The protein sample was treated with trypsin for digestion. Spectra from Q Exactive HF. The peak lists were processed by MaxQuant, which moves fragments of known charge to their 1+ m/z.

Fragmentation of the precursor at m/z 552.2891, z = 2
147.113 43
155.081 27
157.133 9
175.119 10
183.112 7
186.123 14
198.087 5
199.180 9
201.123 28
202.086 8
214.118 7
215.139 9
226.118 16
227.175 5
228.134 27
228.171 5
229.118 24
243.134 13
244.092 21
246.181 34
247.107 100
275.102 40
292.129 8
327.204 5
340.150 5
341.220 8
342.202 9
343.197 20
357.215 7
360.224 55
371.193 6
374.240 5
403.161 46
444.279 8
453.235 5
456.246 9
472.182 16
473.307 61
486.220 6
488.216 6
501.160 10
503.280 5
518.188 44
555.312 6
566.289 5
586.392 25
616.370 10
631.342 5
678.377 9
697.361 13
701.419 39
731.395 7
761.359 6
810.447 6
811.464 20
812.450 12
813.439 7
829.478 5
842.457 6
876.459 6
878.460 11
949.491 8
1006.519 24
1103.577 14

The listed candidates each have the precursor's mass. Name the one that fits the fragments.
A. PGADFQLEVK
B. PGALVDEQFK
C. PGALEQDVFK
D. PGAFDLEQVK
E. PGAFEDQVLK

Final answer: D, PGAFDLEQVK. How many b and y ions does each candidate match? 9 for A, 6 for B, 6 for C, 12 for D and 7 for E.

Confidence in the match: very strong, 99%
Identified fragments:
y1 147.113
b2 155.081
b3 226.118
y2-H2O 228.171
y2 246.181
y3-NH3 357.215
y3 374.240
b5 488.216
y4 503.280
y5 616.370
y6 731.395
y7 878.460
y8 949.491
y9 1006.519
precursor 1103.577